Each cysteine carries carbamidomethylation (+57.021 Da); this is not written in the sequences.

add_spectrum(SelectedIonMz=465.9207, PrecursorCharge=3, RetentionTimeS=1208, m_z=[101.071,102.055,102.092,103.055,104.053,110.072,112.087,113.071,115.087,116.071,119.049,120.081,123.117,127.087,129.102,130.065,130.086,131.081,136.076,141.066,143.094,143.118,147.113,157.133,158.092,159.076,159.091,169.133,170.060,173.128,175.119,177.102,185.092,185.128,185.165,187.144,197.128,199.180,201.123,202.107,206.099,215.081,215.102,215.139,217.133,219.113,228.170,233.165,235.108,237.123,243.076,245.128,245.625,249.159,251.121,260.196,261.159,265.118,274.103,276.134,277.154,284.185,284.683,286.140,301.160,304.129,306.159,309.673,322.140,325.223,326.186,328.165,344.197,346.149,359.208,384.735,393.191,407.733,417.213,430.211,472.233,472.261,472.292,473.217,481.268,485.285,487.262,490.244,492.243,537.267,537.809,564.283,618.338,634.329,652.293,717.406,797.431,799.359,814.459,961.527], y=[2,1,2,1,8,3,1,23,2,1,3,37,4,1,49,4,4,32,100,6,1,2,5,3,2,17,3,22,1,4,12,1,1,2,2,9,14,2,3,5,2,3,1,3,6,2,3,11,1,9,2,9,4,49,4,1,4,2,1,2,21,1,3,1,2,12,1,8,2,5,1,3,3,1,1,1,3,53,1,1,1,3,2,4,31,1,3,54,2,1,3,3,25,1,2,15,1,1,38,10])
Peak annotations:
mz,ion
175.119,y1
306.159,y2
393.191,y3
490.244,y4
245.625,y4²⁺
618.338,y5
309.673,y5²⁺
717.406,y6
359.208,y6²⁺
814.459,y7
407.733,y7²⁺
961.527,y8
481.268,y8²⁺
537.809,y9²⁺
159.076,b2
322.140,b3
158.092,y1-NH3
472.233,y4-H2O
473.217,y4-NH3
301.160,y5-NH3²⁺
797.431,y7-NH3
472.261,y8-H2O²⁺
141.066,b2-H2O
304.129,b3-H2O
417.213,b4-H2O
564.283,b5-H2O
131.081,a2
169.133,int. PV-CO
185.092,int. PS
197.128,int. PV
217.133,int. FP-CO
228.170,int. VK
233.165,int. IF-CO
237.123,int. TY-CO
245.128,int. FP
249.159,int. YI-CO
261.159,int. IF
265.118,int. TY
277.154,int. YI
325.223,int. PVK
344.197,int. FPV
472.292,int. FPVK
104.053,imm(M)
112.087,imm(R-NH3)
120.081,imm(F)
136.076,imm(Y)
Assignment: GTYIFPVKPSMR
Confidence: almost certain
PTMs: none
Monoisotopic mass: 1394.7380 Da
Intensity explained: 77%

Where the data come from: Proteins were proteolysed with trypsin. Mass spectrometer: Q Exactive. Fragmentation method: HCD.